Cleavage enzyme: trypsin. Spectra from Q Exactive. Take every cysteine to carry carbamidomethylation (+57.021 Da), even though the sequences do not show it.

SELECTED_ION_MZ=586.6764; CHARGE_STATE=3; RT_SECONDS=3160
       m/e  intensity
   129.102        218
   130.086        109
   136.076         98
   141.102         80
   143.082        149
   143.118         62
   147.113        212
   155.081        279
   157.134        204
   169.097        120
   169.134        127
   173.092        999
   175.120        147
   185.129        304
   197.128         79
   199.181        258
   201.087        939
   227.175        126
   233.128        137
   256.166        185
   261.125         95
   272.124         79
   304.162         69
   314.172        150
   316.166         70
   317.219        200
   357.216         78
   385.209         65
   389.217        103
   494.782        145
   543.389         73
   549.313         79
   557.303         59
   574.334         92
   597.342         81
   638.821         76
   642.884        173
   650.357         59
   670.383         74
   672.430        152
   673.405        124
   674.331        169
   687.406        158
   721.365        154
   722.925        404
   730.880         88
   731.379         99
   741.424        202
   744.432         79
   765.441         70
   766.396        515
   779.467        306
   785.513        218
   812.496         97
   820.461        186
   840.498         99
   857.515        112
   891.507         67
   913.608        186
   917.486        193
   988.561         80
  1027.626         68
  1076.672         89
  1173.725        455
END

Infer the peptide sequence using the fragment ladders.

For the precursor at m/z 586.6764 in charge state 3+, the neutral mass is 1757.007 Da.

Here is the y series, read from the C-terminus and starting from water plus a proton (19.018):
y1 147.113: +128.095 = K
y3 317.219: +170.106 = a gap that could be A + V, or G + L/I
y5 543.389: +226.170 = maybe L/I + L/I
y6 672.430: +129.041 = E
y7 785.513: +113.083 = L/I
y8 913.608: +128.095 = K
y9 1076.672: +163.064 = Y
y10 1173.725: +97.053 = P
MH+ minus the last y ion: 584.29 = residues not identified by this step

Take a proton (1.007) as the start and read the b series from the N-terminus:
b2 201.087: +200.080 = a gap that could be A + E
b3 314.172: +113.085 = L/I
b4 385.209: +71.037 = A

From b 385.209, y 1173.725 and the neutral mass: 200.09 = a gap that could be A + E

So far the sequence reads (200.080 Da)LA(200.09 Da)PYKLE(226.170 Da)(170.106 Da)K, with masses in place of the unread parts. Read L as L or I.

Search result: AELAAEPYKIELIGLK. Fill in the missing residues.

200.080: AE, 200.080 by calculation
200.09: AE, 200.080 by calculation
226.170: LI, 226.168 by calculation
170.106: GL, 170.106 by calculation
The whole peptide comes to 1756.997 Da, against 1757.007 measured.

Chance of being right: 90%
Ions assigned:
147.11 → y1
317.22 → y3
543.39 → y5
672.43 → y6
785.51 → y7
913.61 → y8
1076.67 → y9
1173.73 → y10
687.41 → y12^2
722.93 → y13^2
779.47 → y14^2
201.09 → b2
314.17 → b3
385.21 → b4
129.10 → y1-H2O
130.09 → y1-NH3
642.88 → y11-H2O^2
173.09 → a2
357.22 → a4
143.08 → int(AA)
157.13 → int(LA-CO)
185.13 → int(LA)
199.18 → int(LI-CO)
227.18 → int(LI)
233.13 → int(PY-CO)
256.17 → int(LAA)
261.13 → int(PY)
272.12 → int(AAE)
389.22 → int(PYK)
744.43 → int(PYKIEL)
136.08 → Imm-Y